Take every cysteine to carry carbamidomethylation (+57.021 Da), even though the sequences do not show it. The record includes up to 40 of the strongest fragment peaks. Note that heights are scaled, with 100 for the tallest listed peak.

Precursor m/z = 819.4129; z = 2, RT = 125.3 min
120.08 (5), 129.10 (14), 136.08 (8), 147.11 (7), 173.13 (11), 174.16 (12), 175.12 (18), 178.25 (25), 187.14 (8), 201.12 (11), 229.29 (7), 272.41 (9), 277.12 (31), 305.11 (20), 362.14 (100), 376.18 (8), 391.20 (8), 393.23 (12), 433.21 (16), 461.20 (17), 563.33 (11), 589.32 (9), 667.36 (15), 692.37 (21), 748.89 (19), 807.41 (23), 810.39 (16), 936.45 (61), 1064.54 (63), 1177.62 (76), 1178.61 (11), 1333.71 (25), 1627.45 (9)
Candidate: [Delta:H(2)C(2)]-DYGVLKEDEGIAFR
ID confidence: 85%
Share of listed intensity explained: 78%
Bond coverage: 11 of 13
From protein: Peroxiredoxin prdx-2 (prdx-2, A0A0K3AUJ9)
Location: 118-131
Organism: Caenorhabditis elegans
Measured neutral mass: 1636.811 Da
Order not shown by the fragments: G10-I11, A12-F13
Assigned peaks: 175.12: y1 +R, 393.23: y3 +AF, 563.33: y5 +GI, 692.37: y6 +E, 807.41: y7 +D, 936.45: y8 +E, 1064.54: y9 +K, 1177.62: y10 +L, 589.32: y10^2, 1333.71: y12 +GV, 667.36: y12^2, 748.89: y13^2 +Y, 305.11: b2 +[Delta:H(2)C(2)]-DY, 362.14: b3 +G, 461.20: b4 +V, 277.12: a2, 433.21: a4, 120.08: imm F, 136.08: imm Y

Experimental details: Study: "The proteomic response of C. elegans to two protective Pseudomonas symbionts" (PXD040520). The material is from Caenorhabditis elegans. Sample conditions: material: whole body; genotype: wild type; treatment: Escherichia coli OP50 (control); time: 12 h post L4 (young adult); medium: peptone-free medium plates. Digestion enzyme: trypsin. Acquired on Orbitrap Fusion Lumos with HCD.